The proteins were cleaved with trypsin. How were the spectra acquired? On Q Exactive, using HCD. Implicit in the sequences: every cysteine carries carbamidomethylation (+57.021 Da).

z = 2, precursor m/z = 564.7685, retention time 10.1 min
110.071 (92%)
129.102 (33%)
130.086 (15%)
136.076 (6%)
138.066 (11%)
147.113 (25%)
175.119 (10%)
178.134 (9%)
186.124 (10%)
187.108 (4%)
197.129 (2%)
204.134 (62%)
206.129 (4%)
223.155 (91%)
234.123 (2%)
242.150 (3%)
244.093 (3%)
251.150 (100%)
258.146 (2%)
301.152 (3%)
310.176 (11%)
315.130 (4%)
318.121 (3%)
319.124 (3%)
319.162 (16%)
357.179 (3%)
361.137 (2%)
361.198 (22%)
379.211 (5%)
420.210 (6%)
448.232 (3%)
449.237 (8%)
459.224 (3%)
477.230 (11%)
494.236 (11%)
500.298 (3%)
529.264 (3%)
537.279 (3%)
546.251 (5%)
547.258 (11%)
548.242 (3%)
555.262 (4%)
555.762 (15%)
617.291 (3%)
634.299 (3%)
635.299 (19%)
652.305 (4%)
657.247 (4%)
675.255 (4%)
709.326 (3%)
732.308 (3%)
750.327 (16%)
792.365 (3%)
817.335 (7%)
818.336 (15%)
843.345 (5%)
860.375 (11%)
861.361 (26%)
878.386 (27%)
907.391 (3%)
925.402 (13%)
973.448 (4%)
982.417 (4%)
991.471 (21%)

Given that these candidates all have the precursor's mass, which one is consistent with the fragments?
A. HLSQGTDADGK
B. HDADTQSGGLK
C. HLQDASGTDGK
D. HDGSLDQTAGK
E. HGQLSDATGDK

C fits best. b and y ions matched to peaks: 8 for A, 3 for B, 16 for C, 5 for D and 6 for E.

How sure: confident, 99%
Peak annotations:
* 251.150 = b2
* 110.071 = imm(H)
* 223.155 = a2
* 204.134 = y2
* 129.102 = y1-H2O
* 878.386 = y9
* 861.361 = y9-NH3
* 147.113 = y1
* 361.198 = b3-H2O
* 991.471 = y10
* 635.299 = y7
* 750.327 = y8
* 319.162 = y3
* 555.762 = parent-H2O^2+
* 130.086 = y1-NH3
* 925.402 = b9
* 477.230 = y5
* 494.236 = b4
* 860.375 = y9-H2O
* 547.258 = b5-H2O
* 186.124 = y2-H2O
* 420.210 = y4
* 379.211 = b3
* 546.251 = y6-H2O
* 652.305 = b6
* 187.108 = y2-NH3
* 315.130 = internal QDA
* 982.417 = b10
* 357.179 = internal LQD
* 907.391 = b9-H2O
* 244.093 = internal QD
* 301.152 = y3-H2O
* 242.150 = internal LQ
* 792.365 = b8-H2O
* 617.291 = y7-H2O
* 709.326 = b7
* 459.224 = y5-H2O
* 548.242 = b5-NH3
* 634.299 = b6-H2O
* 361.137 = internal SGTD